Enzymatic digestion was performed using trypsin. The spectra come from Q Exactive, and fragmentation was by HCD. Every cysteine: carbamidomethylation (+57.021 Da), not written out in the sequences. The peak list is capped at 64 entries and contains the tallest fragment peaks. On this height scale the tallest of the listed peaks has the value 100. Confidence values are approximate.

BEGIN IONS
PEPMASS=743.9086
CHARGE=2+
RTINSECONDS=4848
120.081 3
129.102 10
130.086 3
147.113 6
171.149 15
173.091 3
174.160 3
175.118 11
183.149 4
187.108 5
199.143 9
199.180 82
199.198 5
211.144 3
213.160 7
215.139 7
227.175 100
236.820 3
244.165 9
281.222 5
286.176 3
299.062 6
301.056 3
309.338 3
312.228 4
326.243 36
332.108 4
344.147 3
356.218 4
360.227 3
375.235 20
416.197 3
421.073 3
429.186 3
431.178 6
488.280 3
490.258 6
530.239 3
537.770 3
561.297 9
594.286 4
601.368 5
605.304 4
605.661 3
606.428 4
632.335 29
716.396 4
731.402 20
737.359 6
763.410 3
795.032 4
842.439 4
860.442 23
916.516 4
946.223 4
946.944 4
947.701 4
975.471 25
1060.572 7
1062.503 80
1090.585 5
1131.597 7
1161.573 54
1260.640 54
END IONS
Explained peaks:
| m/z | ion |
|---|---|
| 171.15 | int. VV-CO |
| 175.12 | y(1) |
| 187.11 | int. VS |
| 199.14 | int. VV |
| 199.18 | a(2) |
| 213.16 | int. IV |
| 227.18 | b(2) |
| 286.18 | int. VVS |
| 312.23 | int. IVV |
| 326.24 | b(3) |
| 332.11 | int. SDE |
| 344.15 | int. DEV |
| 375.24 | y(3) |
| 431.18 | int. VSDE |
| 490.26 | y(4) |
| 561.30 | y(5) |
| 632.34 | y(6) |
| 731.40 | y(7) |
| 842.44 | y(8)-H2O |
| 860.44 | y(8) |
| 975.47 | y(9) |
| 1062.50 | y(10) |
| 1161.57 | y(11) |
| 1260.64 | y(12) |
Candidate: IIVVSDEVAADTVR, 99%
Modifications: none
Chemical formula: C64H111N17O23
Monoisotopic mass: 1485.8039 Da
Precursor mass error: -0.8 ppm
Backbone bonds with an ion: 11 of 13
Residues the ladder does not order: T12-V13